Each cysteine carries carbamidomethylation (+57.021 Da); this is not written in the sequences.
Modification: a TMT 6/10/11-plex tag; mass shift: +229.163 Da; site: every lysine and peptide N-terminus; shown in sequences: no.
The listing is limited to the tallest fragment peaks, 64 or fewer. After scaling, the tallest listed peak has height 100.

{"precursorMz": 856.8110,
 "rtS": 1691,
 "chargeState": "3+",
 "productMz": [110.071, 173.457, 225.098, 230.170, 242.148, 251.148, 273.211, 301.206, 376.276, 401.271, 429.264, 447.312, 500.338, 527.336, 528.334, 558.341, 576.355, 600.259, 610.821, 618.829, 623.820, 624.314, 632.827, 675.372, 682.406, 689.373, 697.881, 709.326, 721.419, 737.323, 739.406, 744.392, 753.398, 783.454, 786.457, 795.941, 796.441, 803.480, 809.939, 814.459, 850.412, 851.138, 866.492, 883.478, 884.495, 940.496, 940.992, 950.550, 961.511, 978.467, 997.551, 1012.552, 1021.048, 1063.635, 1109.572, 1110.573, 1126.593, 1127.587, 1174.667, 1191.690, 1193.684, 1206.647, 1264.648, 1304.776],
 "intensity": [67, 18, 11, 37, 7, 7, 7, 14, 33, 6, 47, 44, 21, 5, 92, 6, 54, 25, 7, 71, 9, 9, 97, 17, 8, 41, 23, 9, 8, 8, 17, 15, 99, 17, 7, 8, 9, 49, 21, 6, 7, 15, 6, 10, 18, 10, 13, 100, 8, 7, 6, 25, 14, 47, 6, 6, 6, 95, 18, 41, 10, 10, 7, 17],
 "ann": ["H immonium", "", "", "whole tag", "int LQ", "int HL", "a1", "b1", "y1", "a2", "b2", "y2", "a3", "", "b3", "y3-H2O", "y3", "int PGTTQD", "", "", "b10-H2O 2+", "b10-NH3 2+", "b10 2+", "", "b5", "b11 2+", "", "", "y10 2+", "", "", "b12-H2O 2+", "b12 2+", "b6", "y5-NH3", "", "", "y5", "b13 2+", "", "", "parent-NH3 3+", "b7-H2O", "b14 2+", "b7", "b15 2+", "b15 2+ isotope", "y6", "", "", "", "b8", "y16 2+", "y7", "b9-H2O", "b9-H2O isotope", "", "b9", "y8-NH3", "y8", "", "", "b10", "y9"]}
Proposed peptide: AQVPGTTQDHLQIFNIEAK [99%]
Chemical formula: C109[13C]8H188N28[15N]2O34
Theoretical neutral mass: 2567.4113 Da
Matched intensity: 83%
Measured neutral mass: 2567.411 Da

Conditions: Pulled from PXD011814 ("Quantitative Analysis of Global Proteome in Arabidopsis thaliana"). Organism of origin: Arabidopsis thaliana. Liquid nitrogen grinding, urea lysis, TCA precipitation, trypsin digestion, TMT 6-plex labelling, high pH RP-HPLC into 18 fractions, nanoLC-MS/MS on Q Exactive with EASY-nLC 1000. Sample conditions: material: seedling. Enzyme used for proteolysis: trypsin. Fragment spectra were generated by HCD and measured on Q Exactive.